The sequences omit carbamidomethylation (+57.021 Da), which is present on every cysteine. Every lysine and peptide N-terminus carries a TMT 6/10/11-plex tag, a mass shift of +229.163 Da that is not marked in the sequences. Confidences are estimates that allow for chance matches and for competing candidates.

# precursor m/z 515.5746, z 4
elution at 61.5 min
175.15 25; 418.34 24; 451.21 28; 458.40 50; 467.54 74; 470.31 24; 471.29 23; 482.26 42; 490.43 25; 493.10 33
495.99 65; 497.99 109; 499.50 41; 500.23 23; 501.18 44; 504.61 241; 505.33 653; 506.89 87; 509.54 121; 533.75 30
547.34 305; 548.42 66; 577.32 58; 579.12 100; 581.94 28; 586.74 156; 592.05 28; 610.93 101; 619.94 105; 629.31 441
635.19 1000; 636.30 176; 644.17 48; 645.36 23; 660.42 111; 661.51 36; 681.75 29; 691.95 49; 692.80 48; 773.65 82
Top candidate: STELLIRKLPFQR
Confidence: 0.98
Close rivals: none
Theoretical neutral mass: 2058.2719 Da | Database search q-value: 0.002 | Stretches of unproven order: S1-T2, E3-L5, I6-R7, K8-F11
Peak labels: 175.15: y1 | 509.54: y6^2 | 644.17: y8^2 | 418.34: b2 | 586.74: b11^3 | 629.31: b12^3 | 579.12: y7-NH3^2 | 505.33: y10^3 or b9^3 | 547.34: y4 or b3 | 660.42: y5 or b4

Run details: This one is from Mus musculus. CAPTURE2.0 biotin pull-down eluates digested on S-Trap micro columns, TMTsixplex labelled and pooled; nanoLC on ACQUITY BEH C18 column coupled to Orbitrap Eclipse Tribrid, LC-MS/MS. Recorded for this sample: strain: embryonic stem cells; material: cells; extract: CAPTURE2.0 biotin pull-down (biotinylated dCas9 with MIR-targeting sgRNAs). Peptides were generated by digestion with trypsin. Mass spectrometer Orbitrap Eclipse, fragmentation CID. Low-resolution MS/MS; allow 0.5 m/z on fragment masses.